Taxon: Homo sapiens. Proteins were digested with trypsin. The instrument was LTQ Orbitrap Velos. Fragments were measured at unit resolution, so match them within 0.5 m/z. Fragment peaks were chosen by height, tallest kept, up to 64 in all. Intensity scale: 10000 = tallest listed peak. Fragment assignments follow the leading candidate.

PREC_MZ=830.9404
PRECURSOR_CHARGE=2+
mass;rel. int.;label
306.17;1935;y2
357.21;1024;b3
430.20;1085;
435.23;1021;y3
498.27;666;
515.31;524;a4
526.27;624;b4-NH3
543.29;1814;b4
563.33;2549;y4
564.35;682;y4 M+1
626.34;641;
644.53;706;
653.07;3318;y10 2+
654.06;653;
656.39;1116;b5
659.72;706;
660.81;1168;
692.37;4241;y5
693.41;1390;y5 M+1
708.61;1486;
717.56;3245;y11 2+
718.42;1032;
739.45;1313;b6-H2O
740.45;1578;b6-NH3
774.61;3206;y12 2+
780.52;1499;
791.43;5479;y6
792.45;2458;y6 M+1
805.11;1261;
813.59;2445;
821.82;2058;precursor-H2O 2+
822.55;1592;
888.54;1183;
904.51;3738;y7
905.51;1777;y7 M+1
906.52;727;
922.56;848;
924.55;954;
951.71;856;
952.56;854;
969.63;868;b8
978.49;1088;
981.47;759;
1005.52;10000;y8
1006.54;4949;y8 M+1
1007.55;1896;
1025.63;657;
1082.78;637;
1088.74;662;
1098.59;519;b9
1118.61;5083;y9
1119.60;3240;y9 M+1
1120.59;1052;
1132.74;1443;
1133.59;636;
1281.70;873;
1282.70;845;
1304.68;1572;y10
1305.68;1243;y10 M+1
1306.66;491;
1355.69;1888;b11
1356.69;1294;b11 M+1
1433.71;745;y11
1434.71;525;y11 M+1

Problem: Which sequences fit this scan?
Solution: INEWLTLVEKEMR (99%)

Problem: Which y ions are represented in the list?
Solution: y2, y3, y4, y5, y6, y7, y8, y9, y10, y11 and y12.

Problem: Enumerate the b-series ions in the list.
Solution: b3, b4, b5, b8, b9 and b11.

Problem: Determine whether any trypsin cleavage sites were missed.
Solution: Missed sites: 1, after K10.